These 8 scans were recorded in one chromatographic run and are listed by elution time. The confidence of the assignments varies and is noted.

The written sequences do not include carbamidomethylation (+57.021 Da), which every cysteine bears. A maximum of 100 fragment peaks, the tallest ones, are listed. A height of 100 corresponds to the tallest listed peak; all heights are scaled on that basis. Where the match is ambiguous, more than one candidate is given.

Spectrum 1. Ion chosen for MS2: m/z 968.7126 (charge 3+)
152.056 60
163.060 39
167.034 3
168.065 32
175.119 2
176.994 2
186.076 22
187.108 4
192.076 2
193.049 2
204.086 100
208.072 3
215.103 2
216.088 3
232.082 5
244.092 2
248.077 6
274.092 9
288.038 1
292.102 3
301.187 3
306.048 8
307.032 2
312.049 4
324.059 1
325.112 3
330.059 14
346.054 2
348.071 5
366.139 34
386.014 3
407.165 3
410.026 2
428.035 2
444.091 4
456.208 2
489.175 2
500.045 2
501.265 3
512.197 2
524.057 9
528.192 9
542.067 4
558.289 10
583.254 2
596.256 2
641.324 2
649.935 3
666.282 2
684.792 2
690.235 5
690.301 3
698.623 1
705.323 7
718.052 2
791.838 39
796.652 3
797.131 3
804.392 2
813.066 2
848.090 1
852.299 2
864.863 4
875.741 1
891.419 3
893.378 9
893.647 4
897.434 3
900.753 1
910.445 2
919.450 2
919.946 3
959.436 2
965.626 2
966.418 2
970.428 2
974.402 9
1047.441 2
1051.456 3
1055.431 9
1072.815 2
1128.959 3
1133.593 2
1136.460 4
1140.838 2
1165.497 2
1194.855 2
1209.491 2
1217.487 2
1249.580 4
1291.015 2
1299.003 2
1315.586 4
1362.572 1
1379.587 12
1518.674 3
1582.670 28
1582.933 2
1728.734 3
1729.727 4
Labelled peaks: 501.265 (y4) | 558.289 (y5 +G) | 705.323 (y6 +M(+15.99)) | 804.392 (y7 +V) | 891.419 (y8 +S) | 1051.456 (y9 +C) | 1165.497 (y10 +N) | 583.254 (y10++) | 215.103 (b2 +DV) | 489.175 (b4 +NC) | 641.324 (y6-CH4SO) | 187.108 (a2) | 168.065 (ox HexNAc-2H2O) | 186.076 (ox HexNAc-H2O) | 204.086 (ox HexNAc) | 366.139 (ox HexHexNAc) | 512.197 (ox HexHexNAcFuc) | 528.192 (ox Hex2HexNAc) | 649.935 (Y3+++) | 690.301 (Y0++) | 791.838 (Y1++) | 864.863 (Y1+Fuc++) | 893.378 (Y2++) | 966.418 (Y2+Fuc++) | 974.402 (Y3++) | 1055.431 (Y4++) | 1136.460 (Y5++) | 1379.587 (Y0) | 1582.670 (Y1) | 1728.734 (Y1+Fuc) | 1729.727 (Y1+Fuc isotope)
Candidate peptides:
#1 DVNCSVM(+15.99)GPQEK, glycosylated (about 1525 Da of glycan, composition uncertain) - 0.90

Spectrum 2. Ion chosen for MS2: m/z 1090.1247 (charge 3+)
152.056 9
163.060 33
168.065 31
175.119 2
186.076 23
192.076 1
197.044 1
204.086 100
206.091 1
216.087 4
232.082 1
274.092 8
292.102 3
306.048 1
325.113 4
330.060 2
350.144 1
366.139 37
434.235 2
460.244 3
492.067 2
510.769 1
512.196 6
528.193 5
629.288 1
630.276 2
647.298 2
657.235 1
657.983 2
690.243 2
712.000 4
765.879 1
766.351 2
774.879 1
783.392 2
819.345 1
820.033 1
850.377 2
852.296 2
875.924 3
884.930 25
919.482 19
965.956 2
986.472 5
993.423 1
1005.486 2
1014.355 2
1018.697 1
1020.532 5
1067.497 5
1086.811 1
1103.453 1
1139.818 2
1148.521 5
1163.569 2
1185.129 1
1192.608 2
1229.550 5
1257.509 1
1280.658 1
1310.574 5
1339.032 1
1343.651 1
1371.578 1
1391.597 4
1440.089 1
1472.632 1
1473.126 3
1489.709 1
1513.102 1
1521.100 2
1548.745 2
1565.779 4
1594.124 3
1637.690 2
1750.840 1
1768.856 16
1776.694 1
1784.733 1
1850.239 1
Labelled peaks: 175.119 (y1 +R) | 434.235 (y4 +GTT) | 919.482 (y9) | 460.244 (y9++) | 1020.532 (y10 +T) | 510.769 (y10++) | 1192.608 (y12 +TA) | 647.298 (b7) | 629.288 (b7-H2O) | 630.276 (b7-NH3) | 168.065 (ox HexNAc-2H2O) | 186.076 (ox HexNAc-H2O) | 204.086 (ox HexNAc) | 366.139 (ox HexHexNAc) | 528.193 (ox Hex2HexNAc) | 657.983 (Y2+++) | 712.000 (Y3+++) | 783.392 (Y0++) | 820.033 (Y5+++) | 884.930 (Y1++) | 986.472 (Y2++) | 1067.497 (Y3++) | 1148.521 (Y4++) | 1229.550 (Y5++) | 1565.779 (Y0) | 1768.856 (Y1)
Candidate peptides:
#1 ATNSTATPSSTLGTTR carrying about 1703 Da of N-glycan of unsettled composition - 0.90

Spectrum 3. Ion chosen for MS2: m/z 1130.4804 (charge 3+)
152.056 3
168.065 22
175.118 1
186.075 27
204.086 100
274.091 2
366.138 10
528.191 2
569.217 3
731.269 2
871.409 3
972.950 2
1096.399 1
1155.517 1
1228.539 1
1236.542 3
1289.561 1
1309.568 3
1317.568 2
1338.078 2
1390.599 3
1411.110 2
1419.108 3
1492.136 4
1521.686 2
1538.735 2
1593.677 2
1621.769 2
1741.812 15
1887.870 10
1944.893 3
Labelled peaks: no assignments
Candidate peptides: no peptide assigned

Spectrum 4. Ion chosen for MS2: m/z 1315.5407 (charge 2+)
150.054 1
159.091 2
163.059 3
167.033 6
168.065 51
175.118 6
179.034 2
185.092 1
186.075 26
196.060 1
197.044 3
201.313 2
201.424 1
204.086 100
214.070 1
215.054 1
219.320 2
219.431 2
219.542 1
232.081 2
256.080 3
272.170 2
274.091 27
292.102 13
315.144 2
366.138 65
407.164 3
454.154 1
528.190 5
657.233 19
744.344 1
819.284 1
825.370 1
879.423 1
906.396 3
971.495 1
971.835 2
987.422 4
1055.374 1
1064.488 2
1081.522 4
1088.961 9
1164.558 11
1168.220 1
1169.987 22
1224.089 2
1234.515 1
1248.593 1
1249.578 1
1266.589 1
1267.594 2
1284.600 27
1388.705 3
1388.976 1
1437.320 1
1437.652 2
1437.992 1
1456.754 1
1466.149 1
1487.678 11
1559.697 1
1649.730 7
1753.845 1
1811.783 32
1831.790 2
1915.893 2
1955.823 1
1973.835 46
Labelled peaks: 175.118 (y1 +R) | 315.144 (b2 +WQ) | 168.065 (ox HexNAc-2H2O) | 186.075 (ox HexNAc-H2O) | 204.086 (ox HexNAc) | 274.091 (ox NeuAc-H2O) | 292.102 (ox NeuAc) | 366.138 (ox HexHexNAc) | 528.190 (ox Hex2HexNAc) | 657.233 (ox HexHexNAcNeuAc) | 744.344 (Y2++) | 825.370 (Y3++) | 906.396 (Y4++) | 987.422 (Y5++) | 1081.522 (Y0) | 1284.600 (Y1) | 1487.678 (Y2) | 1649.730 (Y3) | 1811.783 (Y4) | 1973.835 (Y5) | 159.091 (imm(W))
Candidate peptides:
#1 WQMN(+1548.54)FTVR - 0.90
Modifications: an N-glycan of composition HexNAc3Hex4NeuAc1 on N4
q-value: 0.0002
Stretches of unproven order: W1-Q2, M3-V7

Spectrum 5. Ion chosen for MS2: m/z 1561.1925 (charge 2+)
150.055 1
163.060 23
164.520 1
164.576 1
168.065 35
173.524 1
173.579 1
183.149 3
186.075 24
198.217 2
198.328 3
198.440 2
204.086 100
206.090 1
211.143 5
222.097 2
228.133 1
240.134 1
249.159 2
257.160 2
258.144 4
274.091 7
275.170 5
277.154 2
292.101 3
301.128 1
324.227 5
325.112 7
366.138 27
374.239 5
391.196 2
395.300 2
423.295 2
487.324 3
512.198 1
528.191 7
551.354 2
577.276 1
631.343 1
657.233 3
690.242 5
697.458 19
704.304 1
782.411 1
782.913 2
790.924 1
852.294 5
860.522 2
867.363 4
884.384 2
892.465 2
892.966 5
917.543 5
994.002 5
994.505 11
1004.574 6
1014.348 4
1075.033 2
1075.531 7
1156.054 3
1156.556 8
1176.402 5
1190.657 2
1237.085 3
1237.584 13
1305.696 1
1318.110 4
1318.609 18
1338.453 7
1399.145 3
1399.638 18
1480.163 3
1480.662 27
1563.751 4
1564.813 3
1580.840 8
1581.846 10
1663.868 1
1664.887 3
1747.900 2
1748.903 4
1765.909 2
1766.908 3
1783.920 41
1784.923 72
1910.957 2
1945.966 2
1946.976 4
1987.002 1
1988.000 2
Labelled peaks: 275.170 (y2 +QK) | 374.239 (y3 +V) | 487.324 (y4 +L) | 697.458 (y6 +PL) | 860.522 (y7 +Y) | 917.543 (y8 +G) | 1004.574 (y9 +S) | 1190.657 (y10 +W) | 277.154 (b2 +IY) | 391.196 (b3 +N) | 577.276 (b4 +W) | 884.384 (b7 +SGY) | 257.160 (y2-H2O) | 258.144 (y2-NH3) | 704.304 (b6-NH3) | 867.363 (b7-NH3) | 249.159 (a2) | 168.065 (ox HexNAc-2H2O) | 186.075 (ox HexNAc-H2O) | 204.086 (ox HexNAc) | 366.138 (ox HexHexNAc) | 528.191 (ox Hex2HexNAc) | 790.924 (Y0++) | 892.465 (Y1++) | 994.002 (Y2++) | 1075.033 (Y3++) | 1156.054 (Y4++) | 1237.085 (Y5++) | 1580.840 (Y0) | 1783.920 (Y1) | 1987.002 (Y2) | 183.149 (internal PL-CO) | 211.143 (internal PL) | 228.133 (internal VQ) | 301.128 (internal NW) | 324.227 (internal PLL) | 423.295 (internal PLLV) | 551.354 (internal PLLVQ) | 994.505 (Y2++ isotope) | 1156.556 (Y4++ isotope) | 1581.846 (Y0 isotope) | 1784.923 (Y1 isotope) | 1988.000 (Y2 isotope)
Candidate peptides:
#1 IYNWSGYPLLVQK with an N-glycan of about 1541 Da, composition not settled - 0.90

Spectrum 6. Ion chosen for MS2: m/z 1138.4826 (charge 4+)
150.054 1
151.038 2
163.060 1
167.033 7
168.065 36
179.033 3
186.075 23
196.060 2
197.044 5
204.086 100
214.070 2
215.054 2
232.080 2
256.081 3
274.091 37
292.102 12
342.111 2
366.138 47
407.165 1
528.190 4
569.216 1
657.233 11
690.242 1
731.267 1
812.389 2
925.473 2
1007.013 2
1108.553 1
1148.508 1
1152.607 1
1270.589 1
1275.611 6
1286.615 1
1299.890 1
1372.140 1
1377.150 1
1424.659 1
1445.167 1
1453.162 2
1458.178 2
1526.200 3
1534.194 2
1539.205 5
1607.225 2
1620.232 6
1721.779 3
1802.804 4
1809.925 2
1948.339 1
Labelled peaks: 812.389 (y6) | 925.473 (y7 +L) | 1152.607 (y9 +QV) | 168.065 (ox HexNAc-2H2O) | 186.075 (ox HexNAc-H2O) | 204.086 (ox HexNAc) | 274.091 (ox NeuAc-H2O) | 292.102 (ox NeuAc) | 366.138 (ox HexHexNAc) | 528.190 (ox Hex2HexNAc) | 657.233 (ox HexHexNAcNeuAc) | 1007.013 (Y1++) | 1108.553 (Y2++) | 1270.589 (Y4++) | 1809.925 (Y0)
Candidate peptides:
#1 LNDTTLQVLNTWYTK carrying about 2741 Da of N-glycan of unsettled composition - 0.90

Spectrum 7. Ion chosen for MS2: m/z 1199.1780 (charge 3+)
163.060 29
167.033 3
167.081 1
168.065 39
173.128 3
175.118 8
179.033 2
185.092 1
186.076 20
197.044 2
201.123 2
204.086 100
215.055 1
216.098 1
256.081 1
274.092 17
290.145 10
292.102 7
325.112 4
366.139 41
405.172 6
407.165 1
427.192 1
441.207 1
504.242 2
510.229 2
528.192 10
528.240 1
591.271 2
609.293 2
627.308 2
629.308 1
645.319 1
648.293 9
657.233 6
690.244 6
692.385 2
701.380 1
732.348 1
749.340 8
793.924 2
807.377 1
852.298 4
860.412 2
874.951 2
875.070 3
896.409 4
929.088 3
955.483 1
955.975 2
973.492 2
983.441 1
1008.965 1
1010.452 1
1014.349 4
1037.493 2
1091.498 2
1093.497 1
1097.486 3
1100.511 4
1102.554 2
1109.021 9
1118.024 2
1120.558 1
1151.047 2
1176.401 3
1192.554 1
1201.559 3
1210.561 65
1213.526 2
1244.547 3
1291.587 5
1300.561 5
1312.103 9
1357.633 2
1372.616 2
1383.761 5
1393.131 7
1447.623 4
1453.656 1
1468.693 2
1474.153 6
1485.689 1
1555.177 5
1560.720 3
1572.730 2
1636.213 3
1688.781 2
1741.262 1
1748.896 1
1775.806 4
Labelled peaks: 175.118 (y1 +R) | 290.145 (y2 +D) | 405.172 (y3 +D) | 504.242 (y4 +V) | 591.271 (y5 +S) | 648.293 (y6 +G) | 749.340 (y7 +T) | 896.409 (y8 +F) | 1010.452 (y9 +N) | 1097.486 (y10 +S) | 1244.547 (y11 +F) | 1357.633 (y12 +L) | 1485.689 (y13 +Q) | 1572.730 (y14 +S) | 1008.965 (y20++) | 201.123 (b2 +SL) | 645.319 (b8) | 732.348 (b9 +S) | 860.412 (b10 +Q) | 973.492 (b11 +L) | 1120.558 (b12 +F) | 1468.693 (b15 +SNF) | 441.207 (b6-H2O) | 528.240 (b7-H2O) | 627.308 (b8-H2O) | 955.483 (b11-H2O) | 1102.554 (b12-H2O) | 173.128 (a2) | 168.065 (ox HexNAc-2H2O) | 186.076 (ox HexNAc-H2O) | 204.086 (ox HexNAc) | 366.139 (ox HexHexNAc) | 528.192 (ox Hex2HexNAc) | 807.377 (Y1+++) | 875.070 (Y2+++) | 929.088 (Y3+++) | 1109.021 (Y0++) | 1210.561 (Y1++) | 1312.103 (Y2++) | 1393.131 (Y3++) | 1474.153 (Y4++) | 1555.177 (Y5++) | 216.098 (internal SQ)
Candidate peptides:
#1 SLGSGGSVSQLFSNFTGSVDDR, glycosylated (about 1378 Da of glycan, composition uncertain) - 0.90

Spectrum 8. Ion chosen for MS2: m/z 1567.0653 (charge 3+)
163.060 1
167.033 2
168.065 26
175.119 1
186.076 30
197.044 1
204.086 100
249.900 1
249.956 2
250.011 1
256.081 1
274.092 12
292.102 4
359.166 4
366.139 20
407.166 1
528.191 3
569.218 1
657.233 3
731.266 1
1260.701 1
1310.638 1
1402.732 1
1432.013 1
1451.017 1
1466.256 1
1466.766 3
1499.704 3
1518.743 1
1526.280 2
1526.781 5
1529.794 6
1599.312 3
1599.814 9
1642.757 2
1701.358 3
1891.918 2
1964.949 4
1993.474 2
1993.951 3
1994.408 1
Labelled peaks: no assignments
Candidate peptides: none found

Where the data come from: Proteins digested either in solution (ISD) or by protein aggregation capture (PAC); optional plasma pretreatments coded SMSC and RPR; LC-MS/MS proteomics. Enzyme used for proteolysis: trypsin. Fragmentation was done with HCD.